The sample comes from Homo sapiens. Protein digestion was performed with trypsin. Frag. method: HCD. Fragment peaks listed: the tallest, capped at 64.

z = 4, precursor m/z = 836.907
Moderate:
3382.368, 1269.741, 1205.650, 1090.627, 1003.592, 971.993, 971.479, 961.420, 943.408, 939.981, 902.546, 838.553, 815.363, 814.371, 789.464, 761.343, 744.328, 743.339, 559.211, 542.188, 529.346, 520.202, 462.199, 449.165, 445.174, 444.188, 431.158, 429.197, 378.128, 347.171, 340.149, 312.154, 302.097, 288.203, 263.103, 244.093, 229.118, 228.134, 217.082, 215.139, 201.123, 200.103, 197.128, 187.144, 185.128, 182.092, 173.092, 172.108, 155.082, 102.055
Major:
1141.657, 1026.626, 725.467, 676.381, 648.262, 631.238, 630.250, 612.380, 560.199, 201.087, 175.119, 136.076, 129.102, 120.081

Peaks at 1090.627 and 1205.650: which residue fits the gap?
A residue mass of 115.027, that of aspartate (D), matches the observed gap of 115.023.

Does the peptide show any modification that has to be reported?
Yes. Reportable: oxidation on M25.

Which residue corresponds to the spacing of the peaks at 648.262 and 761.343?
The gap amounts to 113.081; the matching residue is leucine or isoleucine (L/I) at residue mass 113.084.

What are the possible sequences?
#1 QAFDDAIAELDTLNEDSYKDSTLIM(ox)QLLR [99%]

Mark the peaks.
imm F = 120.081, y(5)-CH4SO = 612.380, y(1) = 175.119, AE internal = 201.087, y(10)-CH4SO = 1141.657, b(6)-NH3 = 631.238, b(6)-H2O = 630.250, y(6)-CH4SO = 725.467, b(6) = 648.262, y(5) = 676.381, b(5)-NH3 = 560.199, y(9)-CH4SO = 1026.626, imm Y = 136.076, imm E = 102.055, FDD internal = 378.128, y(6) = 789.464, b(5)-H2O = 559.211, y(4) = 529.346, b(7)-H2O = 743.339, b(7) = 761.343, AFDD internal = 449.165, y(10) = 1205.650, AE-CO internal = 173.092, DT internal = 217.082, DDA internal = 302.097, TL-H2O internal = 197.128, y(2) = 288.203, y(7)-CH4SO = 838.553, TL-CO internal = 187.144, TL internal = 215.139, b(2) = 200.103, NE internal = 244.093, y(9) = 1090.627, AI internal = 185.128, b(9) = 961.420, b(8)-H2O = 814.371, LD internal = 229.118, y(7) = 902.546, y(16)++ = 971.479, b(7)-NH3 = 744.328, FD internal = 263.103, b(9)-H2O = 943.408, a(2) = 172.108, b(4)-NH3 = 445.174, LN internal = 228.134, b(3) = 347.171, y(8) = 1003.592, b(8)-NH3 = 815.363, LD-CO internal = 201.123, b(2)-H2O = 182.092, b(4)-H2O = 444.188, AELD internal = 429.197, b(4) = 462.199

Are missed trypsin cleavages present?
The count is 1, after K19.

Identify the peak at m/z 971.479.
Peak at m/z 971.479, assigned y(16)++: the last 16 residues (NEDSYKDSTLIMQLLR), charge 2+.

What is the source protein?
14-3-3 protein eta (YWHAH, Q04917), residues 199 to 227.

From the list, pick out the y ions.
y1, y2, y4, y5, y6, y7, y8, y9, y10 and y16.